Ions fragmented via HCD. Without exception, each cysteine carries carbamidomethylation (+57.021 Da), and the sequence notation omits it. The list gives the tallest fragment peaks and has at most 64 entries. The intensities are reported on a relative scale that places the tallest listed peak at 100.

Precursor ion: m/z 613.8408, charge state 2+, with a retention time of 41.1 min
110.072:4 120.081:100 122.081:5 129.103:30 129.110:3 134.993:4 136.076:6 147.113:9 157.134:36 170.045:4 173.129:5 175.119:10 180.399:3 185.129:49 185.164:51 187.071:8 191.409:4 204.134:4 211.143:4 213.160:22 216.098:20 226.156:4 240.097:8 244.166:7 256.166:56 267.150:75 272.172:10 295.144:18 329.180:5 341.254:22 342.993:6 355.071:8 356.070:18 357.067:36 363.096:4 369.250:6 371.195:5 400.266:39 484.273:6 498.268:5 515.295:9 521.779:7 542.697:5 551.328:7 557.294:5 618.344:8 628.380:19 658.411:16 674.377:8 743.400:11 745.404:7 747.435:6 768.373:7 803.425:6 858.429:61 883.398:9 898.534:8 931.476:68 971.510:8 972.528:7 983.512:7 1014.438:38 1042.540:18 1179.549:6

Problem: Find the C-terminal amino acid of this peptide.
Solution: K, that is, lysine.

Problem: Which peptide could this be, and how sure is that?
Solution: LAAIDDIDRPK [0.99]

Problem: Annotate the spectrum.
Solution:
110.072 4 unassigned
120.081 100 unassigned
122.081 5 unassigned
129.103 30 y1-H2O
129.110 3 unassigned
134.993 4 unassigned
136.076 6 unassigned
147.113 9 y1
157.134 36 a2
170.045 4 unassigned
173.129 5 unassigned
175.119 10 unassigned
180.399 3 unassigned
185.129 49 b2
185.164 51 unassigned
187.071 8 unassigned
191.409 4 unassigned
204.134 4 unassigned
211.143 4 unassigned
213.160 22 unassigned
216.098 20 unassigned
226.156 4 y2-H2O
240.097 8 unassigned
244.166 7 y2
256.166 56 b3
267.150 75 unassigned
272.172 10 unassigned
295.144 18 unassigned
329.180 5 unassigned
341.254 22 a4
342.993 6 unassigned
355.071 8 unassigned
356.070 18 unassigned
357.067 36 unassigned
363.096 4 unassigned
369.250 6 b4
371.195 5 unassigned
400.266 39 y3
484.273 6 b5
498.268 5 y4-NH3
515.295 9 y4
521.779 7 y9++
542.697 5 unassigned
551.328 7 unassigned
557.294 5 y10++
618.344 8 unassigned
628.380 19 y5
658.411 16 unassigned
674.377 8 unassigned
743.400 11 y6
745.404 7 unassigned
747.435 6 unassigned
768.373 7 unassigned
803.425 6 unassigned
858.429 61 y7
883.398 9 unassigned
898.534 8 unassigned
931.476 68 unassigned
971.510 8 y8
972.528 7 unassigned
983.512 7 b9
1014.438 38 unassigned
1042.540 18 y9
1179.549 6 unassigned